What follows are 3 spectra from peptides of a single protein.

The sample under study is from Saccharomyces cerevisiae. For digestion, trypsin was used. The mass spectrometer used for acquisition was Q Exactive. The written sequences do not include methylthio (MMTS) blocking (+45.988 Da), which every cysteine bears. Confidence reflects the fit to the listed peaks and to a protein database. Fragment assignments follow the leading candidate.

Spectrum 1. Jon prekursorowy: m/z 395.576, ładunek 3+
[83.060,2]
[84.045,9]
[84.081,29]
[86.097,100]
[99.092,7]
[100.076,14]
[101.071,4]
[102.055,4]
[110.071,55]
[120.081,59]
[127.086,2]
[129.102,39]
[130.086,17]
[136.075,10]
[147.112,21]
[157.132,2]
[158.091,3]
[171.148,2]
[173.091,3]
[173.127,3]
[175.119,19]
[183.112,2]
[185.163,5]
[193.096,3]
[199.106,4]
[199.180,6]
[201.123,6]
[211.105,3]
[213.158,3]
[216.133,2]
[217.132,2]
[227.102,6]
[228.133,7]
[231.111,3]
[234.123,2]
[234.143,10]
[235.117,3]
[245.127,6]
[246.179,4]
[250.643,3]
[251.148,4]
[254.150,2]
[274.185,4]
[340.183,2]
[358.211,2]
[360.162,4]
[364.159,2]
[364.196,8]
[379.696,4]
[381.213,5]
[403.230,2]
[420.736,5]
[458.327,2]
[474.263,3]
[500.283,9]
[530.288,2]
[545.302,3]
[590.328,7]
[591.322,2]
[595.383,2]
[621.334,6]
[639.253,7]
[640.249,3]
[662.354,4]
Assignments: [(147.11, "y(1)+ +K"), (246.18, "y(2)+ +V"), (173.13, "y(3)++ +V"), (458.33, "y(4)+ +L"), (595.38, "y(5)+ +H"), (235.12, "b(2)+ +HP"), (364.16, "b(3)+ +E"), (590.33, "b(5)+ +II"), (364.20, "b(6)++ +H"), (420.74, "b(7)++ +L"), (129.10, "y(1)-H2O+"), (130.09, "y(1)-NH3+"), (340.18, "internal-PEI"), (84.05, "Imm-E-H2O"), (84.08, "Imm-K-NH3"), (86.10, "Imm-L/I"), (102.06, "Imm-E"), (110.07, "Imm-H")]
Proposed sequence: HPEIIHLVVK (prob. 99%)

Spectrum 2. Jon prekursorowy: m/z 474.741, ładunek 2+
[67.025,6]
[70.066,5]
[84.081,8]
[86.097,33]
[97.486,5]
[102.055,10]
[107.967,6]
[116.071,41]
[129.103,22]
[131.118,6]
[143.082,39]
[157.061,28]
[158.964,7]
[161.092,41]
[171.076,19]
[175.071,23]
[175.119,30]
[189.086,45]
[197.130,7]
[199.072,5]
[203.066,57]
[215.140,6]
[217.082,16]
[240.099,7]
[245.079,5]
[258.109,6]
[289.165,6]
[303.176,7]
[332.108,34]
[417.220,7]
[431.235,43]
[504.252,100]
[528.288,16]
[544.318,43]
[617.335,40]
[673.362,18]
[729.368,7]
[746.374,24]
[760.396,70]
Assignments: [(175.12, "y(1)+ +R"), (303.18, "y(2)+ +Q"), (431.24, "y(3)+ +Q"), (544.32, "y(4)+ +I"), (673.36, "y(5)+ +E"), (760.40, "y(6)+ +S"), (189.09, "b(2)+ +ST"), (171.08, "b(2)-H2O+"), (258.11, "b(3)-H2O+"), (161.09, "a(2)+"), (86.10, "Imm-L/I"), (102.06, "Imm-E")]
Proposed sequence: STSEIQQR (prob. 99%)
Another precursor seems to contribute: SDEISQNR/2 at m/z 474.72, with b(2)+ 203.07, b(3)+ 332.11, y(3)+ 417.22, y(4)+ 504.25, y(5)+ 617.34, y(6)+ 746.37

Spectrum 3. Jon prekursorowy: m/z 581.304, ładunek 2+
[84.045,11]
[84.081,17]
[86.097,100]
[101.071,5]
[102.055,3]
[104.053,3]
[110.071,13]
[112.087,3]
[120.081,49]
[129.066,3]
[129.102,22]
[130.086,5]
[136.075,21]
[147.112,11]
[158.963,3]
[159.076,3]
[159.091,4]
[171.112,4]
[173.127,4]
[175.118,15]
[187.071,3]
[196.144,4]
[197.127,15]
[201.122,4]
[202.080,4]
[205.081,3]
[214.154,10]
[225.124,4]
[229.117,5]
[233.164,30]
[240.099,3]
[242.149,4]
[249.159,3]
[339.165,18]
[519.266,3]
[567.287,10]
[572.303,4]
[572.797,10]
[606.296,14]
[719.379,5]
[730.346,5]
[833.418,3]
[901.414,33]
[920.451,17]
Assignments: [(175.12, "y(1)+ +R"), (519.27, "y(4)+ +SWA"), (606.30, "y(5)+ +S"), (719.38, "y(6)+ +L"), (833.42, "y(7)+ +N"), (920.45, "y(8)+ +S"), (242.15, "b(2)+ +QL"), (225.12, "b(2)-NH3+"), (101.07, "a(1)+"), (214.15, "a(2)+"), (572.30, "p-H2O++"), (84.05, "Imm-Q-NH3"), (86.10, "Imm-L/I"), (112.09, "Imm-R-NH3"), (159.09, "Imm-W")]
Proposed sequence: QLSNLSSWAR (prob. 99%)

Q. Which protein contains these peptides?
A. Proteasome activator BLM10 (BLM10, P43583).